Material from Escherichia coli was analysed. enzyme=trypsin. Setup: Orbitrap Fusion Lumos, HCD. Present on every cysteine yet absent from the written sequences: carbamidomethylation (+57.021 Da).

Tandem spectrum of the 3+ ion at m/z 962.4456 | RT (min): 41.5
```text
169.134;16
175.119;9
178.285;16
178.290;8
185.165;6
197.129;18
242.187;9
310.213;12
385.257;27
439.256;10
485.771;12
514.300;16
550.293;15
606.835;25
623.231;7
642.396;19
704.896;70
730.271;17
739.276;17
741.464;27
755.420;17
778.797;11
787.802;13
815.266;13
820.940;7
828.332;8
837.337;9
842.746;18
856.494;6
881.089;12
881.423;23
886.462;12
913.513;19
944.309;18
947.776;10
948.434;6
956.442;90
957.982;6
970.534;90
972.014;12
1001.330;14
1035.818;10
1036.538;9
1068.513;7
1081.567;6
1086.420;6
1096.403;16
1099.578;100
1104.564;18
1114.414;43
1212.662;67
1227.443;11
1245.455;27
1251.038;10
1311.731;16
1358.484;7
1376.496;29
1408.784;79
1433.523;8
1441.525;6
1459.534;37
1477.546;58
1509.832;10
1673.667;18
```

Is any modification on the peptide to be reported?
None to report.

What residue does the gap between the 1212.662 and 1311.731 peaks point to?
The spacing of 99.069 matches valine (V), whose residue mass is 99.068.

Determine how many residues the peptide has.
It has 26 residues.

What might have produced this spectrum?
#1 EDDCGTHEGIMMTPVIEGGDVKEPLR: 0.99

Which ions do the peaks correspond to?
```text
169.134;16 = internal-PV-CO
175.119;9 = y1
178.285;16 = n/a
178.290;8 = n/a
185.165;6 = n/a
197.129;18 = internal-PV
242.187;9 = n/a
310.213;12 = internal-PVI
385.257;27 = y3
439.256;10 = internal-PVIE
485.771;12 = y9++
514.300;16 = y4
550.293;15 = y10++
606.835;25 = y11++
623.231;7 = b11++
642.396;19 = y5
704.896;70 = y13++
730.271;17 = b13-H2O++
739.276;17 = b13++
741.464;27 = y6
755.420;17 = y14++
778.797;11 = b14-H2O++
787.802;13 = b14++
815.266;13 = b7
820.940;7 = y15++
828.332;8 = b15-H2O++
837.337;9 = b15++
842.746;18 = y23+++
856.494;6 = y7
881.089;12 = y24+++
881.423;23 = y24+++ M+1
886.462;12 = y16++
913.513;19 = y8
944.309;18 = b8
947.776;10 = n/a
948.434;6 = n/a
956.442;90 = p-H2O+++
957.982;6 = n/a
970.534;90 = y9
972.014;12 = n/a
1001.330;14 = b9
1035.818;10 = n/a
1036.538;9 = n/a
1068.513;7 = n/a
1081.567;6 = y10-H2O
1086.420;6 = a10
1096.403;16 = b10-H2O
1099.578;100 = y10
1104.564;18 = y20++
1114.414;43 = b10
1212.662;67 = y11
1227.443;11 = b11-H2O
1245.455;27 = b11
1251.038;10 = b23++
1311.731;16 = y12
1358.484;7 = b12-H2O
1376.496;29 = b12
1408.784;79 = y13
1433.523;8 = n/a
1441.525;6 = n/a
1459.534;37 = b13-H2O
1477.546;58 = b13
1509.832;10 = y14
1673.667;18 = b15
```